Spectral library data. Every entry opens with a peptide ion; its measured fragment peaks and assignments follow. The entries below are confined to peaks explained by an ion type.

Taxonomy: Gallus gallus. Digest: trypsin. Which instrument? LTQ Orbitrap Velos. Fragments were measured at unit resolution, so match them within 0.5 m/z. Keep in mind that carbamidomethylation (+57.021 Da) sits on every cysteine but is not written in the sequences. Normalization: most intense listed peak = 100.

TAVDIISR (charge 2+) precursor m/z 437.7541
(702.51,100) [y6]
(603.38,58) [y5]
(375.31,23) [y3]
(173.05,21) [b2]
(488.40,16) [y4]
(703.56,12) [y6 13C]
(351.82,11) [y6(2+)]
(145.05,10) [a2]
(500.30,9) [b5]
(272.22,9) [b3]
(387.25,8) [b4]
(262.23,6) [y2]
(604.29,6) [y5 13C]
(613.36,4) [b6]
(472.42,4) [a5]
(773.59,3) [y7]
(489.43,2) [y4 13C]
(501.43,2) [b5 13C]
Probability: 0.99

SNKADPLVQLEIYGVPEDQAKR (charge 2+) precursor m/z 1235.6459
(843.52,100) [y7]
(1955.20,70) [y17]
(978.23,49) [y17(2+)]
(999.57,46) [y9]
(1162.64,45) [y10]
(1517.83,36) [y13]
(1956.16,36) [y17 13C]
(1627.93,34) [b15]
(1404.76,33) [y12]
(1646.01,31) [y14]
(1275.73,27) [y11]
(844.58,23) [y7 13C]
(502.33,22) [y4]
(1000.66,19) [y9 13C]
(1647.07,19) [y14 13C]
(1163.65,16) [y10 13C]
(1745.04,16) [y15]
(1405.83,16) [y12 13C]
(1518.99,15) [y13 13C]
(825.50,14) [b8]
(516.25,14) [b5]
(617.53,10) [y5]
(942.71,10) [y8]
(1308.89,9) [b12]
(1472.89,9) [b13 13C]
(1471.89,9) [b13]
(1195.73,9) [b11]
(1969.20,8) [b18]
(1276.78,8) [y11 13C]
(953.48,7) [b9]
(1746.10,5) [y15 13C]
(1309.77,5) [b12 13C]
(1066.74,4) [b10]
(1511.94,4) [b14-NH3]
(808.60,4) [b8-NH3]
Probability: 0.99

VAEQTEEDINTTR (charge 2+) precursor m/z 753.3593
(491.30,100) [y4]
(719.47,99) [y6]
(848.48,95) [y7]
(977.45,91) [y8]
(1078.53,83) [y9]
(604.27,67) [y5 or y10(2+)]
(668.46,57) [y11(2+)]
(978.52,53) [y8 13C]
(849.56,48) [y7 13C]
(720.58,44) [y6 13C]
(1079.54,32) [y9 13C]
(276.28,31) [y2]
(1015.47,24) [b9]
(1060.50,23) [y9-H2O]
(902.43,23) [b8]
(512.35,23) [b5-NH3]
(658.39,22) [b6]
(1335.73,20) [y11]
(770.40,17) [b7-NH3]
(884.46,17) [b8-H2O]
(377.21,15) [y3]
(300.15,14) [b3]
Probability: 0.99

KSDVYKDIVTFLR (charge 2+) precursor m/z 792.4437
(1154.67,100) [y9]
(863.55,97) [y7]
(991.64,79) [y8]
(748.53,78) [y6]
(728.61,71) [y12(2+)]
(864.56,41) [y7 13C]
(1155.64,40) [y9 13C]
(992.60,34) [y8 13C]
(685.10,34) [y11(2+)]
(635.42,32) [y5]
(1253.72,24) [y10]
(749.56,23) [y6 13C]
(536.32,20) [y4]
(721.50,18) [b6]
(949.68,16) [b8]
(1254.72,14) [y10 13C]
(577.87,14) [y9(2+)]
(627.56,13) [y10(2+)]
(836.52,13) [b7]
(719.66,12) [y12-H2O(2+)]
(593.26,10) [b5]
(818.40,10) [b7-H2O]
(1368.78,9) [y11]
(1409.69,9) [b12]
(1456.86,8) [y12 13C]
(1048.55,8) [b9]
(1455.85,8) [y12]
(636.45,7) [y5 13C]
(1369.82,7) [y11 13C]
(565.33,7) [a5]
(575.31,7) [b5-H2O]
(950.54,7) [b8 13C]
(435.35,7) [y3]
(1049.58,6) [b9 13C]
(496.54,6) [y8(2+)]
(537.30,5) [y4 13C]
Probability: 0.99

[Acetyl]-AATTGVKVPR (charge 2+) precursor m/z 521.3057
(655.45,100) [y6]
(756.54,64) [y7]
(464.70,47) [y9(2+)]
(429.40,43) [y8(2+)]
(426.23,35) [b5-H2O]
(378.88,35) [y7(2+)]
(371.34,32) [y3]
(272.20,31) [y2]
(598.45,29) [y5]
(656.46,21) [y6 13C]
(770.49,17) [b8]
(857.54,15) [y8]
(757.55,15) [y7 13C]
(499.35,14) [y4]
(185.08,12) [b2]
(268.14,11) [b3-H2O]
(328.35,11) [y6(2+)]
(543.18,10) [b6]
(444.24,10) [b5]
(286.20,7) [b3]
(420.31,7) [y8-H2O(2+)]
(175.12,7) [y1]
(255.18,6) [y2-NH3]
(752.46,6) [b8-H2O]
Probability: 0.99

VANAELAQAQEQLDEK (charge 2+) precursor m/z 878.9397
(960.53,100) [y8]
(1159.57,99) [y10]
(1088.51,84) [y9]
(1160.74,58) [y10 13C]
(961.57,43) [y8 13C]
(1272.77,43) [y11]
(652.48,40) [b7-NH3]
(1089.64,32) [y9 13C]
(761.36,32) [y6]
(889.56,30) [y7]
(996.64,29) [b10]
(1071.61,26) [y9-NH3]
(1253.76,24) [b12]
(850.65,22) [b9-H2O]
(1481.81,22) [b14]
(504.30,21) [y4]
(1273.62,21) [y11 13C]
(653.54,20) [b7-NH3 13C]
(391.36,20) [y3]
(797.55,18) [b8]
(1610.76,17) [b15]
(581.35,16) [b6-NH3]
(997.44,16) [b10 13C]
(762.53,16) [y6 13C]
(1125.74,15) [b11]
(669.48,14) [b7]
(1366.86,14) [b13]
(1482.71,13) [b14 13C]
(467.33,12) [b5-H2O]
Probability: 0.99